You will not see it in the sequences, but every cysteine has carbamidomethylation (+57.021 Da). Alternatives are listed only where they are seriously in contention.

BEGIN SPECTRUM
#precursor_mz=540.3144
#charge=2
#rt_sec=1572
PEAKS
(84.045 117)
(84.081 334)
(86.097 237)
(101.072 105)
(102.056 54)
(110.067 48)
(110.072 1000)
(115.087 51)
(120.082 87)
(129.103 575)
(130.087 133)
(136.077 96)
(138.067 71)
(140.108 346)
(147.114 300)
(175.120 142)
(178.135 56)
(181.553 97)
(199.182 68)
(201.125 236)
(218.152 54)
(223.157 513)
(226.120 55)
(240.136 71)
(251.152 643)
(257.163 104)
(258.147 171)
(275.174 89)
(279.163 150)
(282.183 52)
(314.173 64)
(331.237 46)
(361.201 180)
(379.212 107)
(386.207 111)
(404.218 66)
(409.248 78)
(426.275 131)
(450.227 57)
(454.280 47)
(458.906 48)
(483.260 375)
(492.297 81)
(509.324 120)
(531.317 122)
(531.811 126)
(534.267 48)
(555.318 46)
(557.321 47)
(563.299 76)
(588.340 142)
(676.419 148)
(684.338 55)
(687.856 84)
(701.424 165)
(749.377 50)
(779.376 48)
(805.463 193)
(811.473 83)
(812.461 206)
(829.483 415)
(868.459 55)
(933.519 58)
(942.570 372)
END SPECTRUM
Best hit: HLQLK(prop)EQK
Reliability: fairly confident, 90%
Modifications: propionylation on K5 | Molecular formula: C48H82N14O14 | Monoisotopic mass: 1078.6135 Da | Precursor error: +0.7 ppm | Explained intensity: 70% | Bond coverage: 7 of 7 | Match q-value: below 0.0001 | Protein's organism: Homo sapiens
Peak identities:
y1	147.114
y2	275.174
y3	404.218
y4	588.340
y5	701.424
y6	829.483
y7	942.570
b2	251.152
b3	379.212
b4	492.297
b5	676.419
b6	805.463
b7	933.519
y1-18	129.103
y1-17	130.087
y2-18	257.163
y2-17	258.147
y3-18	386.207
y6-18	811.473
y6-17	812.461
b3-18	361.201
a2	223.157
p-18^2	531.317
int. K(prop)E	314.173
int. QLK(prop)	426.275
int. QLK(prop)E	555.318
imm. E-18	84.045
imm. K-17	84.081
imm. L/I	86.097
imm. Q	101.072
imm. E	102.056
imm. H	110.072

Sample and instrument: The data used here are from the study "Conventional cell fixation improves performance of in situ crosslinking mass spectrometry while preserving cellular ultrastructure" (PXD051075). The study covers Escherichia coli and Homo sapiens. Sample details: strain: A549; material: cells; treatment: 4% formaldehyde fixation; dose: 1 mM labeling reagent; time: 30 min labeling; medium: Ham's F-12K with 10% FBS. Proteins were digested with trypsin. Which instrument and fragmentation? Orbitrap Eclipse and HCD.